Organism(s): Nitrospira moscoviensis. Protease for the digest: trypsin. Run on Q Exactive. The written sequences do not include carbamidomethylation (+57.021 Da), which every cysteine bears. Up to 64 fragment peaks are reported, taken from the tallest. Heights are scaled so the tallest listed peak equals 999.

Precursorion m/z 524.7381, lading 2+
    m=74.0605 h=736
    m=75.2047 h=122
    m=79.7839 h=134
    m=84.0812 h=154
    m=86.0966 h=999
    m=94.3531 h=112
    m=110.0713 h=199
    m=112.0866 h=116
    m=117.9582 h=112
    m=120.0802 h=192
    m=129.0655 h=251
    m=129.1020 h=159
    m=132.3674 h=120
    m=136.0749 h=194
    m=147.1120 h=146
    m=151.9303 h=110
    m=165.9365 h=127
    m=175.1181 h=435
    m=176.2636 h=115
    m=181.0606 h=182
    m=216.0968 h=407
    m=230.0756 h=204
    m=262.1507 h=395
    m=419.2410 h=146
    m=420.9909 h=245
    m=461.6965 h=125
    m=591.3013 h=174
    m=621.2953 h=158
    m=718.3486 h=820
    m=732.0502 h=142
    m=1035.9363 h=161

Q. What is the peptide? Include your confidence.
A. TNDPSDIMR, 99%

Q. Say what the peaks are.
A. 74.0605 (a1); 86.0966 (imm. L/I); 112.0866 (imm. R-NH3); 175.1181 (y1); 216.0968 (b2); 230.0756 (int. ND); 419.2410 (y3); 621.2953 (y5); 718.3486 (y6)

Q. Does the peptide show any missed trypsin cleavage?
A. No site was missed.

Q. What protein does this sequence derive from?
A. Putative Peptidase M20 (NITMOv2_4593, A0A0K2GJ51), residues 283 to 291.

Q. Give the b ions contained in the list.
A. b2.

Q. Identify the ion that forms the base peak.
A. Ion: imm. L/I. m/z: 86.0966. Corresponds to the immonium ion of leucine or isoleucine.